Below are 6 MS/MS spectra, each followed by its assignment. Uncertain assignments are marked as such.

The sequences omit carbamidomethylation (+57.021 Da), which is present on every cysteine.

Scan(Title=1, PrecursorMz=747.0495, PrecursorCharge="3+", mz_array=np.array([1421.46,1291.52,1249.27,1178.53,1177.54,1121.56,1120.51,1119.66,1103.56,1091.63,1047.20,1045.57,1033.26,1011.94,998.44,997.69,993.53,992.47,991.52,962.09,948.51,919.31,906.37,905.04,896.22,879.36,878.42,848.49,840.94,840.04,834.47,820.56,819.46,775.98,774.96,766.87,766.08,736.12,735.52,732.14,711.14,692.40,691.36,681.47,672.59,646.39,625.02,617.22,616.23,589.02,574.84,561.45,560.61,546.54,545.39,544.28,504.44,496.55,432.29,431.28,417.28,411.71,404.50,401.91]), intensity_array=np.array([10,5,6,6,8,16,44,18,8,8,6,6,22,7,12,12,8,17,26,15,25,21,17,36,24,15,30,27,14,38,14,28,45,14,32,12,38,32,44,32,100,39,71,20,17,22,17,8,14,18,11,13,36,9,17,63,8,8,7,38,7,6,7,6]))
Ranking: no reliable match

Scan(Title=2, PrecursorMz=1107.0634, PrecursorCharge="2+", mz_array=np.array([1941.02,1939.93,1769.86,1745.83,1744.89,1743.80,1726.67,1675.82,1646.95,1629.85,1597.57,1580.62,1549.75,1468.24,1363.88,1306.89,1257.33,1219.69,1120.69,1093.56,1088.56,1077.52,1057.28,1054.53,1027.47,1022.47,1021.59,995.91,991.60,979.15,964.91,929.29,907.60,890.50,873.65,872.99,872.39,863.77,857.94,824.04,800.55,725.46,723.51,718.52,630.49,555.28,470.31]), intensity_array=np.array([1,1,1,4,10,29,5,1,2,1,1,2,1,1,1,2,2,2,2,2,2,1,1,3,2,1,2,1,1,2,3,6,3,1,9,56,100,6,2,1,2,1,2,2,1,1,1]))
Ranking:
1. VDAALPPGEGSVVNW[Trp->Kynurenin]SGQGLQK	85%
Modifications: oxidation to kynurenine on W15 | Elemental formula: C96H153N27O33
Ion assignments: y6 630.49; y9 1021.59; y10 1120.69; y16 1646.95; y17 1743.80; y17^2 872.39; y18^2 929.29; y19^2 964.91; y17-H2O^2 863.77; y9 13C 1022.47; y17 13C 1744.89

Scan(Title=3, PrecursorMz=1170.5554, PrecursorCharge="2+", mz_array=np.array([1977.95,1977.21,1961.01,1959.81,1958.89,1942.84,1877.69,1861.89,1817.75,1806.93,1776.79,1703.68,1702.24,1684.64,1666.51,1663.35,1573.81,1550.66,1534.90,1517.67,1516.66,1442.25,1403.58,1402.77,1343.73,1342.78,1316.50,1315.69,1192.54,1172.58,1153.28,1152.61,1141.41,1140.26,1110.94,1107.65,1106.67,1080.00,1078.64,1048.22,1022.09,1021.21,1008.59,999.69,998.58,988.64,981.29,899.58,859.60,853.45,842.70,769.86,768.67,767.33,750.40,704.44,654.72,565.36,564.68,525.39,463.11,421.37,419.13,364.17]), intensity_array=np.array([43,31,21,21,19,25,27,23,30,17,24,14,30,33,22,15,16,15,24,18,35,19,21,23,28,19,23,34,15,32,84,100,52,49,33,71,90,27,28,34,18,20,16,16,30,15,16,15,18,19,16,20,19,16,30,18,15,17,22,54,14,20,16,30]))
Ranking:
1. AINILLEGNSDTTSW[Dioxidation]ETVGCK	85%
Modifications: dioxidation on W15 | Elemental formula: C98H158N26O38S
Ion assignments: y3 364.17; y4 463.11; y8 998.58; y11 1315.69; y12 1402.77; y13 1516.66; y14 1573.81; y19^2 1078.64; b5 525.39; b7 767.33; b13 1342.78; b16 1776.79; b17 1877.69; b18 1977.21; y8-NH3 981.29; y16-H2O^2 899.58; b7-NH3 750.40; b10-NH3 1008.59; b18-H2O 1958.89; y8 13C 999.69; y11 13C 1316.50; y12 13C 1403.58; y13 13C 1517.67; b18-H2O 13C 1959.81

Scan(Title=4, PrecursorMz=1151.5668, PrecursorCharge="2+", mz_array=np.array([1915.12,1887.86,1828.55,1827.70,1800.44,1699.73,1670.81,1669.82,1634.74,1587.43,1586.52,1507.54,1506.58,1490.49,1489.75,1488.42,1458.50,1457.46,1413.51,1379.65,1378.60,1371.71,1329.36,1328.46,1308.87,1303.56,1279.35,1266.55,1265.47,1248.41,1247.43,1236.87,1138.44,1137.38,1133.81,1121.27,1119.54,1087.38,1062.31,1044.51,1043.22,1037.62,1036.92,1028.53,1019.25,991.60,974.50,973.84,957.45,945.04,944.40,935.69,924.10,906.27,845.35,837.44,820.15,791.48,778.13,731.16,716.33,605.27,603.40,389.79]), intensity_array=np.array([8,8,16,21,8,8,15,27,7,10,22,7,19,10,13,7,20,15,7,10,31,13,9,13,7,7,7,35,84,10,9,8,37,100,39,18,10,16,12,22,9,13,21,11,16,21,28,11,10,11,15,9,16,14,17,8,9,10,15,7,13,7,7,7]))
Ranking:
1. AE[Methyl]AESMYQIKYEELQSLAGK	85%
Modifications: methylation on E2 | Elemental formula: C101H160N24O35S
Ion assignments: y7 716.33; y8 845.35; y9 974.50; y10 1137.38; y11 1265.47; y12 1378.60; y13 1506.58; y14 1669.82; y16 1887.86; y16^2 944.40; y18^2 1044.51; b8 924.10; b11 1328.46; b12 1457.46; b13 1586.52; b14 1699.73; b15 1827.70; y11-H2O 1247.43; y11-NH3 1248.41; b7-H2O 778.13; b8-H2O 906.27; b9-H2O 1019.25; a6 605.27; y10 13C 1138.44; y11 13C 1266.55; b11 13C 1329.36; y12 13C 1379.65; y13 13C 1507.54; b13 13C 1587.43; y14 13C 1670.81; b15 13C 1828.55

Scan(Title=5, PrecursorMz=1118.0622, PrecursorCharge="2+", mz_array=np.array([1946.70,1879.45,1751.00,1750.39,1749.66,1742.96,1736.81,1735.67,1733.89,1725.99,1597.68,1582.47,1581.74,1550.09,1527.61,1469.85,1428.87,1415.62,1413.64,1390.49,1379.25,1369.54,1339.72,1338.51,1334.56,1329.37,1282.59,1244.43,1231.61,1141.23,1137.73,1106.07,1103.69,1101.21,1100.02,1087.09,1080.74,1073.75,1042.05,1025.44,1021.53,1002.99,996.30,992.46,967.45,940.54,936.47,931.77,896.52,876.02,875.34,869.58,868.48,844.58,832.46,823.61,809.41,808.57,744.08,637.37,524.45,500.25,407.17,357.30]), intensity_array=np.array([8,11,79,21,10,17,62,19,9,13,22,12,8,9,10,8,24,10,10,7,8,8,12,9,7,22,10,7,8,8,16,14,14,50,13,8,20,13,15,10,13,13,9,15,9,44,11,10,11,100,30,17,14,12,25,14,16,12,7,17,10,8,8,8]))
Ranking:
1. DAGIE[Methyl]PGPDTYLALLNAYAEK	40%
Ion assignments: y7 808.57; y9 992.46; y12 1369.54; y14 1581.74; y16 1735.67; y16^2 868.48; y19^2 1025.44; b4 357.30; b5 500.25; b10 967.45; b17 1725.99

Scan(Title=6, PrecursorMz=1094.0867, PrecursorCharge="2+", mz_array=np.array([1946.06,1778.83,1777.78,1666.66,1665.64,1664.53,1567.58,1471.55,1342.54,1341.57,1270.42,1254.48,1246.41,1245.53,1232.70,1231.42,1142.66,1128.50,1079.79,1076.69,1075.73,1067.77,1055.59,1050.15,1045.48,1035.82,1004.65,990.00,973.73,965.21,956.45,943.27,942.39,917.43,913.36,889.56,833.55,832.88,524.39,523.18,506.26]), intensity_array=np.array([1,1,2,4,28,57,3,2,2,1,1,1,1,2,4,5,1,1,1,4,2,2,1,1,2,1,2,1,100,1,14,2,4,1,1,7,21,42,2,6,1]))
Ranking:
1. LQPALPPEAQSVPE[Methyl]LEEVAR	50%
2. LQPALPPEAQSVPELE[Methyl]EVAR	15%
3. LQPALPPEAQSVPELEE[Methyl]VAR	15%
Positional isomers that this scan does not fully resolve.
Ion assignments, taking the likeliest candidate: y8 956.45; y15 1664.53; y15^2 832.88; y18^2 973.73; b5 523.18; b10 1045.48; b12 1231.42; y15 13C 1665.64

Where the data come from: The sample originates from Homo sapiens. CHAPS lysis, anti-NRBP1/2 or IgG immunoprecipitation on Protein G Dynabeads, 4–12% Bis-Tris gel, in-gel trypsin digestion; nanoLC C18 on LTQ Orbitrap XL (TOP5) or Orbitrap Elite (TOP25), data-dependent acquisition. Protein digestion was performed with trypsin. Fragment masses are of low resolution, good to about 0.5 m/z.